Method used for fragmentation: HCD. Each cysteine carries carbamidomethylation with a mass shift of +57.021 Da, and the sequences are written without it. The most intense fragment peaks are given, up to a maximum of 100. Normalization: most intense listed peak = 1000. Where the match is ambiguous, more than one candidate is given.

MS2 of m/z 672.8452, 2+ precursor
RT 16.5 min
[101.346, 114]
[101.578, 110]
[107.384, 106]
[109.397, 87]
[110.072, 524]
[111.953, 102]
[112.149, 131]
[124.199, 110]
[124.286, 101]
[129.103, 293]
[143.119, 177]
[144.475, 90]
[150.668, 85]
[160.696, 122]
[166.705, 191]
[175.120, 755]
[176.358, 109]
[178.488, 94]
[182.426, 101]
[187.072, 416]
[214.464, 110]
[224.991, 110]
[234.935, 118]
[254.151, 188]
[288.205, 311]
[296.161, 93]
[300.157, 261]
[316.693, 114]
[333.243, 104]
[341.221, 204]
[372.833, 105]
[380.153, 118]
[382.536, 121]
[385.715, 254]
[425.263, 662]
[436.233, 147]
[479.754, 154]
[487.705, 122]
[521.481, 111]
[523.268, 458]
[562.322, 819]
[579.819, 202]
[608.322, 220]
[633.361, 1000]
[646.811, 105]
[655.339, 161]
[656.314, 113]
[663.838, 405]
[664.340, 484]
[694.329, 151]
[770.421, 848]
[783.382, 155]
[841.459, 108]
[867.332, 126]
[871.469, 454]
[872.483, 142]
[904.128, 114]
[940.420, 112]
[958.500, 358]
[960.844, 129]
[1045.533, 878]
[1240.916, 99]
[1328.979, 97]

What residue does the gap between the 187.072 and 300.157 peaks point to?
The observed gap, 113.085, agrees with the residue mass of leucine or isoleucine (L/I), 113.084.

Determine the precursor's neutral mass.
1343.676 Da, the result of (m/z minus 1.00728) times 2.

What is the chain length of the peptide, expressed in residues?
12 residues in total.

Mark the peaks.
175.120 (y1); 288.205 (y2); 425.263 (y3); 562.322 (y4); 633.361 (y5); 770.421 (y6); 385.715 (y6^2+); 871.469 (y7); 436.233 (y7^2+); 958.500 (y8); 479.754 (y8^2+); 1045.533 (y9); 523.268 (y9^2+); 608.322 (y11^2+); 187.072 (b2); 300.157 (b3); 663.838 (p-H2O^2+); 110.072 (imm(H)); 664.340 (p-H2O^2+ 13C)

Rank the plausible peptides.
EGISSTHAHHLR (prob. 0.99)

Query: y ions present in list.
y1, y2, y3, y4, y5, y6, y7, y8, y9 and y11.

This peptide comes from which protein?
Endophilin-B1 (SH3GLB1, Q9Y371), residues 214 to 225.